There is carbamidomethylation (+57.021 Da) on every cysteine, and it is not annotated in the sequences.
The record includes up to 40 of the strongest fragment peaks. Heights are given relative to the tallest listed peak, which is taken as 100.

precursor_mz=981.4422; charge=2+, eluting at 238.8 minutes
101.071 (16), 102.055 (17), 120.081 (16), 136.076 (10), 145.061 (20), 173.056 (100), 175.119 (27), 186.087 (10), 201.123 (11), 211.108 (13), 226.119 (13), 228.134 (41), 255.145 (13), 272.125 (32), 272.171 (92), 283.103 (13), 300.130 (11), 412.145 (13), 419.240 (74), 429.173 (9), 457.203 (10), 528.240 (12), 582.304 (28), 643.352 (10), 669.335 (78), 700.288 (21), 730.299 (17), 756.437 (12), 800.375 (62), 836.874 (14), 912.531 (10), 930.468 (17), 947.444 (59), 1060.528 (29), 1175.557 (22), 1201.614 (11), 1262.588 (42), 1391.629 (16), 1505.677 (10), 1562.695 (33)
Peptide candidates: {"[Carbamyl]-EVQGNESDLFMSYFPR": "99%"}
Modified residues: carbamylation on the N-terminus | Elemental formula: C86H124N22O29S | Precursor neutral mass: 1960.870 Da | Order taken from the database: none
Peak identities: 101.071 is Imm-Q, 102.055 is Imm-E, 120.081 is Imm-F, 136.076 is Imm-Y, 145.061 is a1, 173.056 is b1, 175.119 is y1, 186.087 is QG internal, 228.134 is VQ internal, 255.145 is y2-NH3, 272.125 is b2, 272.171 is y2, 300.130 is QGN internal, 419.240 is y3, 429.173 is QGNE internal, 457.203 is b4, 582.304 is y4, 669.335 is y5, 700.288 is b6, 800.375 is y6, 836.874 is y14-H2O^2, 947.444 is y7, 1060.528 is y8, 1175.557 is y9, 1262.588 is y10, 1391.629 is y11, 1505.677 is y12, 1562.695 is y13

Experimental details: Sample: Homo sapiens. The sample: material: cell line; strain: SNU119. Enzyme: trypsin. Fragment ions were generated by HCD.